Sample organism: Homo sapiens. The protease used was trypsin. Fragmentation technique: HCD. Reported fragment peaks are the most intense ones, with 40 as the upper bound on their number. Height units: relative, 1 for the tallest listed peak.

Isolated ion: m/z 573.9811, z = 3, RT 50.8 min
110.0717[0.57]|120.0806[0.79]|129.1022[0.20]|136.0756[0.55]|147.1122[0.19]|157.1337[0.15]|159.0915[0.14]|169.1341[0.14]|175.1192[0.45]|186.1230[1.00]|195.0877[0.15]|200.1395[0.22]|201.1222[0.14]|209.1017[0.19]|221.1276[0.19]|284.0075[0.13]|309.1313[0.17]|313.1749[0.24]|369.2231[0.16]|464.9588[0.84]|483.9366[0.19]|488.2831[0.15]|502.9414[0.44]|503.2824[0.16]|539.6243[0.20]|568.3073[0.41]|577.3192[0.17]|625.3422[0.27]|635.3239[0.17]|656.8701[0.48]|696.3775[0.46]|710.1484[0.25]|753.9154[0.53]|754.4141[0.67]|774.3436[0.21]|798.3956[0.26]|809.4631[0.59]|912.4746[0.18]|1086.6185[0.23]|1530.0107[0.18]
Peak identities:
175.1192 → y1 +R
488.2831 → y4 +Q[Deamidated]LA
625.3422 → y5 +H
313.1749 → y5 2+
696.3775 → y6 +A
809.4631 → y7 +L
656.8701 → y11 2+
483.9366 → y12 3+ +H
753.9154 → y13 2+ +G
502.9414 → y13 3+
635.3239 → b6
798.3956 → b7 +Y
186.1230 → a2
568.3073 → prec-NH3 3+
195.0877 → GH internal
209.1017 → AH internal
309.1313 → GHN internal
110.0717 → Imm-H
136.0756 → Imm-Y
754.4141 → y13 2+ isotope
Best match: NVGHNIYILAHQ[Deamidated]LAR
Match probability: 0.99
Monoisotopic mass: 1718.9216 Da | Explained intensity: 62% | Backbone bonds with an ion: 10 of 14 | Protein: Inositol 1,4,5-trisphosphate-gated calcium channel ITPR1 (ITPR1, Q14643) | Location: 2159-2173 | Neutral mass: 1718.921 Da | Order not shown by the fragments: N1-V2, N5-I6, Q12-A14